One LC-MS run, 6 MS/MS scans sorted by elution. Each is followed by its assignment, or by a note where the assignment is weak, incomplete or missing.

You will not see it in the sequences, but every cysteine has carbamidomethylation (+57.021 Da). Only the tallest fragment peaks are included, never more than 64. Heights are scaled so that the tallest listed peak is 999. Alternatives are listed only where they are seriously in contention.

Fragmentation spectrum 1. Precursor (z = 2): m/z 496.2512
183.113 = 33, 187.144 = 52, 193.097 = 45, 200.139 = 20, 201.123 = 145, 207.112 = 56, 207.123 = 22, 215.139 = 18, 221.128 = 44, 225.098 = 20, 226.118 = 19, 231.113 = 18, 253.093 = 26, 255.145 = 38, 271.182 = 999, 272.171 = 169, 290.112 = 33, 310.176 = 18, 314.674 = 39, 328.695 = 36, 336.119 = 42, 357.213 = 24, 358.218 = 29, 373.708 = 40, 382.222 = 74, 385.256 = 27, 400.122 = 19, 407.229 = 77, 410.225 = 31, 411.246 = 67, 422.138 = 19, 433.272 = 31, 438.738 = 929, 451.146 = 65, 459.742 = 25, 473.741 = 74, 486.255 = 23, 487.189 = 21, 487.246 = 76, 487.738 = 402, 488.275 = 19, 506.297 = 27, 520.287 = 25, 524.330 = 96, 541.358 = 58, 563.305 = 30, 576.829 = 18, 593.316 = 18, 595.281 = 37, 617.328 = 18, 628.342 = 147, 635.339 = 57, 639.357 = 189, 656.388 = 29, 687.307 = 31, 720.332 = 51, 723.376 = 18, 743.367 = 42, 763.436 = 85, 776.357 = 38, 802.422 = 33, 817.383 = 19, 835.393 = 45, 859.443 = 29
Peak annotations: no assignments
Best hit: unknown
Measured neutral mass: 990.488 Da
A peptide near this m/z would explain some peaks: DIKEVPYK (2+), giving 310.176 (y2) | 357.213 (b3) | 407.229 (y3) | 486.255 (b4) | 506.297 (y4) | 635.339 (y5) | 763.436 (y6)

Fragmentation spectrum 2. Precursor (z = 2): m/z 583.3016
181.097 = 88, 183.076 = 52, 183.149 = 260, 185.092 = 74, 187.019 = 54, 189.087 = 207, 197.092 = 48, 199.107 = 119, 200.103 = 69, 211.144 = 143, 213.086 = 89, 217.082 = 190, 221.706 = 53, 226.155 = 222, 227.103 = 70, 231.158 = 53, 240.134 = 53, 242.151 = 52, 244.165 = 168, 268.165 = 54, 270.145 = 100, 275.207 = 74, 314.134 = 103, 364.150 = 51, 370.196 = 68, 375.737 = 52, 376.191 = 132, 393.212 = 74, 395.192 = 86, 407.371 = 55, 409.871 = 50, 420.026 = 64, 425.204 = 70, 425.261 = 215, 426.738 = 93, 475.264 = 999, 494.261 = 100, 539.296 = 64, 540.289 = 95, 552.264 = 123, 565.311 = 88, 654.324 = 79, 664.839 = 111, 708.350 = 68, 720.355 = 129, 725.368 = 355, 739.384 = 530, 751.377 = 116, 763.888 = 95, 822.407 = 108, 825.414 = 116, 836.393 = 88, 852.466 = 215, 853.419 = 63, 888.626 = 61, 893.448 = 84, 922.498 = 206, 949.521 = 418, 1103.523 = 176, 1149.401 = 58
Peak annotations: no assignments
Best hit: none found
Measured neutral mass: 1164.589 Da

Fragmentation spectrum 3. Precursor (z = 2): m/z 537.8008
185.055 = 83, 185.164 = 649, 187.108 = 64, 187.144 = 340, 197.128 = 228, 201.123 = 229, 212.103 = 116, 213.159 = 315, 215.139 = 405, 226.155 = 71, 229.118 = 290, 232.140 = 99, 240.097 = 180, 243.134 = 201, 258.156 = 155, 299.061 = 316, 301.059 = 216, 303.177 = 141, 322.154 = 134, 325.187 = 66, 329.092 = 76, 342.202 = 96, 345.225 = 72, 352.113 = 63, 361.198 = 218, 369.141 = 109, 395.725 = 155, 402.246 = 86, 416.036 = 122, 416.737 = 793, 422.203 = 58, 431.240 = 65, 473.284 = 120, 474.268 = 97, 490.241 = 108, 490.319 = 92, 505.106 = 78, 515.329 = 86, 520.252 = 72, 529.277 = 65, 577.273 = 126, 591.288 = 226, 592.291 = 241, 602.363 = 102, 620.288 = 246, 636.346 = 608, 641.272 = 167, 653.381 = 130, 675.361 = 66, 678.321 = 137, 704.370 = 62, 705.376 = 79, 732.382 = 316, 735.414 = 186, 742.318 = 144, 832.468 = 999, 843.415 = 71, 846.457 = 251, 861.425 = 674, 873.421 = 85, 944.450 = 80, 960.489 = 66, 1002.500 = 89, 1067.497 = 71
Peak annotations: 215.139 (a2) | 243.134 (b2) | 345.225 (y3) | 416.737 (y7^2+) | 473.284 (y4) | 636.346 (y5) | 735.414 (y6) | 832.468 (y7)
Best hit: LEPVYQAVR 90%
Mass error: +0.1 ppm
Share of listed intensity explained: 28%
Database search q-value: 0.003
Protein: DUF155 domain-containing protein (CTHT_0026180, G0S6B7)
Measured neutral mass: 1073.587 Da
Order taken from the database: L1-E2, A7-R9

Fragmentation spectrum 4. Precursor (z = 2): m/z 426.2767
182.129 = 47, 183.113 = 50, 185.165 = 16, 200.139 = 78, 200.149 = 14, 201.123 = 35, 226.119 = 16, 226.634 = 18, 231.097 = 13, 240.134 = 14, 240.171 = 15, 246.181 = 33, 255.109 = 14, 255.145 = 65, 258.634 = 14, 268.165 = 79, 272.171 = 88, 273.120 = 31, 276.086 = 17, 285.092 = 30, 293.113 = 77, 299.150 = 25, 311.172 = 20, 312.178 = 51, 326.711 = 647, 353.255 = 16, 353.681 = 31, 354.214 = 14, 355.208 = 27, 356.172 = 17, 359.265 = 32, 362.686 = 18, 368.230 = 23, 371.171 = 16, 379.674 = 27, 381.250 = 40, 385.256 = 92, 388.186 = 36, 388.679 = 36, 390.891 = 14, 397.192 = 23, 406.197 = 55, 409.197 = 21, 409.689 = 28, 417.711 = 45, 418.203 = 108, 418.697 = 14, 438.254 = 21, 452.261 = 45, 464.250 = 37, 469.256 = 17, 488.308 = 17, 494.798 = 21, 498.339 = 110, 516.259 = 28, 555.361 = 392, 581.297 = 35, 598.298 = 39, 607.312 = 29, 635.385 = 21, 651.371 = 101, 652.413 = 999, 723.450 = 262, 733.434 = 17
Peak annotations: 182.129 (b2-H2O) | 183.113 (b2-NH3) | 200.139 (b2) | 255.145 (y2-NH3) | 268.165 (int. IPG) | 272.171 (y2) | 326.711 (y6^2+) | 368.230 (y3-NH3) | 381.250 (int. IPGL) | 385.256 (y3) | 635.385 (y6-NH3) | 652.413 (y6) | 723.450 (y7)
Best hit: KAIPGLPR 20%; alternatively KAPIGLPR 15%
The peaks leave doubt about the order of one residue pair.
Measured neutral mass: 850.539 Da

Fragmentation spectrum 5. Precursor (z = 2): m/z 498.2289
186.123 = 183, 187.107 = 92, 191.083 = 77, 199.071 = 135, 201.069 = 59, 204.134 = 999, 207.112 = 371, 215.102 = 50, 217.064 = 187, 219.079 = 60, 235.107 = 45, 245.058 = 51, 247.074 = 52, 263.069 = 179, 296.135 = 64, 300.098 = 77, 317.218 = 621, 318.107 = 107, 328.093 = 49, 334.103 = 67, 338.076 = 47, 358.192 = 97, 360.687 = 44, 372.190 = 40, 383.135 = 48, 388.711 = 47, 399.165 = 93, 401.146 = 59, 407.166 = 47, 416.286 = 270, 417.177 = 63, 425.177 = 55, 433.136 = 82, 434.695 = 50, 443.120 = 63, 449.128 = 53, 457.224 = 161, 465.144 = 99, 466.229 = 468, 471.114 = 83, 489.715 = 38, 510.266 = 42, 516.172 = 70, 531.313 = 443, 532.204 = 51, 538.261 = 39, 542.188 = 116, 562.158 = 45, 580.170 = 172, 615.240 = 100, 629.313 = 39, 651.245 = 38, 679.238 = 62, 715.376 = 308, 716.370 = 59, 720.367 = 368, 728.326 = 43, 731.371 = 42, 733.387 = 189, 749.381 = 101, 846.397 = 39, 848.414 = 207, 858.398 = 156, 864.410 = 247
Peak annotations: no assignments
Best hit: unknown
Measured neutral mass: 994.443 Da

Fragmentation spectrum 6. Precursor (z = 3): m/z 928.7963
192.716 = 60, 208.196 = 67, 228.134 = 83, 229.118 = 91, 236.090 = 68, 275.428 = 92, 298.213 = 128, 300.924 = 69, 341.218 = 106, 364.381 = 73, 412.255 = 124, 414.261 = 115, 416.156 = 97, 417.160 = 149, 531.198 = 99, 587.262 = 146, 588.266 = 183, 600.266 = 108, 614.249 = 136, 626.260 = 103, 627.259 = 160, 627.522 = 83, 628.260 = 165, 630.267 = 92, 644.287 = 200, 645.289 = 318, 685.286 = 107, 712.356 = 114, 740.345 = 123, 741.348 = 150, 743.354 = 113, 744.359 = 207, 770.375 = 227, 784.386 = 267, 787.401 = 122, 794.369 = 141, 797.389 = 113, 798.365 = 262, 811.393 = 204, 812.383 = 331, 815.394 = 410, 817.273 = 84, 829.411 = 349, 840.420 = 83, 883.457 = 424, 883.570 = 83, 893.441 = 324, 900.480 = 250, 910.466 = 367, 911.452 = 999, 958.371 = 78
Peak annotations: no assignments
Best hit: not identified
Measured neutral mass: 2783.367 Da

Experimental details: Sample origin: Thermochaetoides thermophila. Purified complex I reduced with TCEP, alkylated with IAA, digested on S-Trap, C18 desalted; nanoLC on 50 cm C18 column, 45 min gradient, Orbitrap Fusion Lumos data-dependent HCD. The sample: material: purified mitochondrial complex I. The peptides result from digestion with trypsin. MS/MS on Orbitrap Fusion Lumos, fragmentation by HCD.